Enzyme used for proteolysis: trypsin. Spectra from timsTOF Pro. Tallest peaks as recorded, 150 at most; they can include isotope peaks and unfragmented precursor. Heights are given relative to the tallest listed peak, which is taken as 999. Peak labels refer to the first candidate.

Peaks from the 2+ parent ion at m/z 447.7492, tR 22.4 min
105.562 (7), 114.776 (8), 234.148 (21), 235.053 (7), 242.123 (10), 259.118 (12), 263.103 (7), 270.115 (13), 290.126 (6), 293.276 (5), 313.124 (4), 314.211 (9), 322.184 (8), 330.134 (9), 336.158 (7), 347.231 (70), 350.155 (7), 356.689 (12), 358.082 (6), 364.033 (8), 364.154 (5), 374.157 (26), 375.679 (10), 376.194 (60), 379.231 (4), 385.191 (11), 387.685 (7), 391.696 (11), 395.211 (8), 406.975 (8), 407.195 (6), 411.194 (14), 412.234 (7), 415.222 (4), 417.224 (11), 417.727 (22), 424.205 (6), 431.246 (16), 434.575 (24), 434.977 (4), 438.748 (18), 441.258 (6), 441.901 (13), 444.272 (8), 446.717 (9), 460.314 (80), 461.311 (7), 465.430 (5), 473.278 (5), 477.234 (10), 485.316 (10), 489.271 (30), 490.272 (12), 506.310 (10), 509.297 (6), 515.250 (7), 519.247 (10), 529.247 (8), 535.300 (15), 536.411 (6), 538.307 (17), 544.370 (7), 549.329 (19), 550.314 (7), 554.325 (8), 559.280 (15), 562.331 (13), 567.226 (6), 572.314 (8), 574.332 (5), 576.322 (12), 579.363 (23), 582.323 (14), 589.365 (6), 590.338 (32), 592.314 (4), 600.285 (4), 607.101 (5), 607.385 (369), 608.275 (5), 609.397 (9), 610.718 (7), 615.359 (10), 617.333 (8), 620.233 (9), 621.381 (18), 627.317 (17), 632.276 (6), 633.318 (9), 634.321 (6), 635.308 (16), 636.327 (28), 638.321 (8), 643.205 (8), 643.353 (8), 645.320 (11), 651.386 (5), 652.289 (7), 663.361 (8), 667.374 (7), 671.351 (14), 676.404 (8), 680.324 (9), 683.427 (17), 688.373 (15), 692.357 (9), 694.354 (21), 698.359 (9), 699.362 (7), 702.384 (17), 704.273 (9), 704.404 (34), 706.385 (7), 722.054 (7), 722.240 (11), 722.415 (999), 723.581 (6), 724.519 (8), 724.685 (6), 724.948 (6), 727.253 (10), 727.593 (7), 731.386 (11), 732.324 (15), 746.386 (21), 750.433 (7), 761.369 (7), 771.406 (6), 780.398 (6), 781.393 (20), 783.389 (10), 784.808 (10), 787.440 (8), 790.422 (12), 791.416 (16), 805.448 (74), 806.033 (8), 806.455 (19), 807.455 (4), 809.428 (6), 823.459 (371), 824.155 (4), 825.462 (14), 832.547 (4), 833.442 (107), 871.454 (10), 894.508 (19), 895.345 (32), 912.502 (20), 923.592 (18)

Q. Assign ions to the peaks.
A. y6 at 722.42; y7 at 823.46; y5 at 607.39; y4 at 460.31; y7-H2O at 805.45; y3 at 347.23; y6-H2O at 704.40; int. DFLL at 489.27; y2 at 234.15; y7-H2O iso1 at 806.46; precursor-H2O++ at 438.75; b3-H2O at 270.12; int. DFLL iso1 at 490.27; int. TDFL at 477.23; int. LLS at 314.21; b6-H2O at 643.35; y7++ at 412.23; int. DF at 263.10; y5-H2O at 589.37; int. TDF at 364.15; y7-H2O iso2 at 807.46

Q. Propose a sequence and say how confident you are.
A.
1) ATDFLLSK, secure, 99%

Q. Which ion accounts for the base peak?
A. The identity of the m/z 722.415 peak is y6: the last 6 residues (DFLLSK), charge 1+.

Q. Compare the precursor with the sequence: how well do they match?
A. m/z (calc) = 447.7502; error = -2.2 ppm.

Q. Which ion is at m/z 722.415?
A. m/z 722.415 is identified as y6, representing the last 6 residues (DFLLSK), charge 1+.

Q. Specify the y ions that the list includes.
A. y2, y3, y4, y5, y6 and y7.